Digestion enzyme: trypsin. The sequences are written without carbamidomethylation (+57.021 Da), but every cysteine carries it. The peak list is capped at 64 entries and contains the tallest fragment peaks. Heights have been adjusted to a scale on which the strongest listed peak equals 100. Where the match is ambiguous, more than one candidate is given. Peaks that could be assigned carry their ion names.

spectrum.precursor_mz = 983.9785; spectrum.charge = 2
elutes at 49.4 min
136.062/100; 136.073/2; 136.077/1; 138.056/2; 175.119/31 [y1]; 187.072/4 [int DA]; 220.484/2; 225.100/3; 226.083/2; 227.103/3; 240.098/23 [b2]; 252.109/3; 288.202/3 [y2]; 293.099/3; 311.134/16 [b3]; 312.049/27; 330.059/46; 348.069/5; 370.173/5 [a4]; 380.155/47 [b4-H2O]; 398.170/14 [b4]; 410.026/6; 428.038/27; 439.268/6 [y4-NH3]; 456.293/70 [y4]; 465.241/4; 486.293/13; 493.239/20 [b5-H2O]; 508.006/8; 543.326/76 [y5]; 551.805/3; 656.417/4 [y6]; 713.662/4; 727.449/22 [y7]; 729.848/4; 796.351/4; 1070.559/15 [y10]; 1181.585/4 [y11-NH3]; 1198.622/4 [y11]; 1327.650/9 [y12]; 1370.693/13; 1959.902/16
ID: [Gln->pyro-Glu]-QQASLEEQNNDALSPAIR
Estimated probability: 0.99
Modified residues: cyclisation to pyroglutamate on the N-terminus; Formula: C81H131N25O32; Calculated monoisotopic mass: 1965.9392 Da; Error: +1.7 ppm; Intensity explained: 55%